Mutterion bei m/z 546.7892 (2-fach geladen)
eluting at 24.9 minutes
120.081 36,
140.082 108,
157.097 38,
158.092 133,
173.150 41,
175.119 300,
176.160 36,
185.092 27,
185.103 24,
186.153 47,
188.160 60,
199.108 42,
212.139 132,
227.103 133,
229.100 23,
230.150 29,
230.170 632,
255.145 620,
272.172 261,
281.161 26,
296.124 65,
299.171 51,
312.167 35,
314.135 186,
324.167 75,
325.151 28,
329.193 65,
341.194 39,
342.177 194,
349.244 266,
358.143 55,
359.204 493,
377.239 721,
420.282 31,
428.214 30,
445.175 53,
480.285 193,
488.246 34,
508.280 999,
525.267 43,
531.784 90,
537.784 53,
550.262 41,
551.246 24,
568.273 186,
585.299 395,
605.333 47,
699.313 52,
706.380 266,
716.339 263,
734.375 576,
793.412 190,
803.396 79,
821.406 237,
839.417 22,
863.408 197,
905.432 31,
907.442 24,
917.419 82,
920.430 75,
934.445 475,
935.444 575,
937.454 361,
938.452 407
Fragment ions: 120.081 immonium F, 157.097 internal SP-CO, 158.092 y1-NH3, 175.119 y1, 185.092 internal SP, 199.108 internal PE-CO, 227.103 internal PE, 229.100 internal MP, 230.170 cleaved tag, 255.145 y2-NH3, 272.172 y2, 296.124 internal PES-H2O, 314.135 internal PES, 341.194 y3-H2O, 342.177 y3-NH3, 349.244 a1, 358.143 internal MPE, 359.204 y3, 377.239 b1, 445.175 internal MPES, 480.285 a2, 488.246 y4, 508.280 b2, 537.784 parent-H2O²⁺, 568.273 y5-NH3, 585.299 y5, 605.333 b3, 699.313 y6-NH3, 706.380 a4, 716.339 y6, 734.375 b4, 793.412 a5, 803.396 b5-H2O, 821.406 b5
Proposed peptides:
* [+229.1629]-FMPESPR, 0.99
Chemical formula: C46[13C]4H78N11[15N]O13S; Calculated monoisotopic mass: 1091.5637 Da; Precursor error: +0.2 ppm; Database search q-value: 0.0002; Observed mass: 1091.564 Da

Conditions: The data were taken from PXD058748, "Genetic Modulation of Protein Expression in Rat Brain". This one is from Rattus norvegicus. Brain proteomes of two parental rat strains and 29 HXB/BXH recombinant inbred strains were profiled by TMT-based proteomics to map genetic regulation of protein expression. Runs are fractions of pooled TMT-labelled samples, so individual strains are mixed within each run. Sample details: material: whole brain. Protease used: trypsin. Spectra were recorded on Orbitrap Fusion using HCD fragmentation.